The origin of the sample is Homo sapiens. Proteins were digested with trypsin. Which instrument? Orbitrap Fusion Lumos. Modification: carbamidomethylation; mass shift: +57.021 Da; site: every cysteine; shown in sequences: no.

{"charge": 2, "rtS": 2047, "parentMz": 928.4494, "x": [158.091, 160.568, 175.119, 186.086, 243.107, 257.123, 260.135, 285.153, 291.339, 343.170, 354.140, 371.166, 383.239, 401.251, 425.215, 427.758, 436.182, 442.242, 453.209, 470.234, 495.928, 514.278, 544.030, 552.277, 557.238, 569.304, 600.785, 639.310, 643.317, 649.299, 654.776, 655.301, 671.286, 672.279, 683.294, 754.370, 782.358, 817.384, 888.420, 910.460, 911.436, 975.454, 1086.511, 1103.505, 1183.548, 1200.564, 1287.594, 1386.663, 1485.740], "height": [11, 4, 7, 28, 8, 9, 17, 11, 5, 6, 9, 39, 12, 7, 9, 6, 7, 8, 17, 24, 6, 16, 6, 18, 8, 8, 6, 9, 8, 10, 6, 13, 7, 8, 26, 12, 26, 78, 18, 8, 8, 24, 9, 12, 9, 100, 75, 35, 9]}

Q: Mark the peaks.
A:
y5: 649.299
y7 +PA: 817.384
y8 +A: 888.420
y9 +S: 975.454
y10 +Q: 1103.505
y11 +P: 1200.564
y11²⁺: 600.785
y12 +S: 1287.594
y13 +V: 1386.663
y14 +V: 1485.740
b2 +NA: 186.086
b3 +G: 243.107
b4 +Q: 371.166
b5 +V: 470.234
b6 +V: 569.304
b4-NH3: 354.140
b5-NH3: 453.209
b6-NH3: 552.277
b7-NH3: 639.310
a2: 158.091
a4: 343.170
a5: 442.242
internal AGQ: 257.123
internal GQV: 285.153
internal PACVE: 557.238

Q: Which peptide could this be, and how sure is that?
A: NAGQVVSPQSAPACVENK [firm]

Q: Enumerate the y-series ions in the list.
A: y5, y7, y8, y9, y10, y11, y12, y13 and y14.

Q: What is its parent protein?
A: Sodium-driven chloride bicarbonate exchanger (SLC4A10, Q6U841), residues 255 to 272.

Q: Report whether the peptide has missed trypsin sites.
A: Count: 0.